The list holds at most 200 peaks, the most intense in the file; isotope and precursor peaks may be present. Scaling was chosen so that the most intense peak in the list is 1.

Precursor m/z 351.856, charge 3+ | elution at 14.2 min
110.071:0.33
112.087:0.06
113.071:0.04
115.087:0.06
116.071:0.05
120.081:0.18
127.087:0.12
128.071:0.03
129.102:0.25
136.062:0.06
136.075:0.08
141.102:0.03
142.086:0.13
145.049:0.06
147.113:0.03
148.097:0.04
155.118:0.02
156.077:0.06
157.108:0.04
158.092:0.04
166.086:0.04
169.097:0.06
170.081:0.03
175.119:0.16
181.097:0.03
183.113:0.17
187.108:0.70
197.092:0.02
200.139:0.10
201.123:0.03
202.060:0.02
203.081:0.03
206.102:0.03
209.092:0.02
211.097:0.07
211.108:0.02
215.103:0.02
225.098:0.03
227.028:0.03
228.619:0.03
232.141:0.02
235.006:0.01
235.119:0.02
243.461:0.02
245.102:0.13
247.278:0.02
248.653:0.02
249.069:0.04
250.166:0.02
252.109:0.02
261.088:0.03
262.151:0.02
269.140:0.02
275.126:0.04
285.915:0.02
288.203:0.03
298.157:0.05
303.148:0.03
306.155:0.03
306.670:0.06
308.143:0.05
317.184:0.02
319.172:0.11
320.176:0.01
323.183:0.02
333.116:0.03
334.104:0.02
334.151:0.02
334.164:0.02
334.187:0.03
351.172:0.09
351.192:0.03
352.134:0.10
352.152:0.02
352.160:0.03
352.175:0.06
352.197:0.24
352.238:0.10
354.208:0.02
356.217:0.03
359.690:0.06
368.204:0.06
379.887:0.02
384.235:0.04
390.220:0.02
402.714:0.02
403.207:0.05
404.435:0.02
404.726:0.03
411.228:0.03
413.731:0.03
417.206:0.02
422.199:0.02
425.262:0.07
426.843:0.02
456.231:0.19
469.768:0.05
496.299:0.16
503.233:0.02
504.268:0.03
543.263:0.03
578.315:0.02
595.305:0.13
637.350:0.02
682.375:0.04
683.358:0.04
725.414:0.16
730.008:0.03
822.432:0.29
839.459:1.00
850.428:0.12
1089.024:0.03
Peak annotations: 175.119 (y1) | 232.141 (y2) | 319.172 (y3) | 456.231 (y4) | 228.619 (y4 2+) | 306.670 (y5 2+) | 725.414 (y6) | 839.459 (y7) | 469.768 (y8 2+) | 215.103 (b2) | 157.108 (y1-H2O) | 158.092 (y1-NH3) | 595.305 (y5-NH3) | 298.157 (y5-NH3 2+) | 354.208 (y6-H2O 2+) | 411.228 (y7-H2O 2+) | 197.092 (b2-H2O) | 187.108 (a2) | 225.098 (int HS) | 384.235 (int NIR) | 110.071 (H immonium) | 112.087 (R-NH3 immonium) | 320.176 (y3 isotope)
Rank 1: DVNIRHSGR
Certainty: 0.99
Calculated monoisotopic mass: 1052.5475 Da
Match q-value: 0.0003
Protein match: U1 small nuclear ribonucleoprotein 70 kDa (SNRNP70, P08621)
Position in protein: 205-213
Measured neutral mass: 1052.546 Da

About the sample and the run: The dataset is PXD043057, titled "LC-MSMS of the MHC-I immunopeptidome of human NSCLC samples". The material is from Homo sapiens. Sample details: material: lung tumor tissue; clinical group: non-small cell lung carcinoma; extract: MHC class I immunoprecipitation (W6/32), eluted peptides. Digestion: none; peptides measured without protease treatment. Acquisition was done on orbitrap.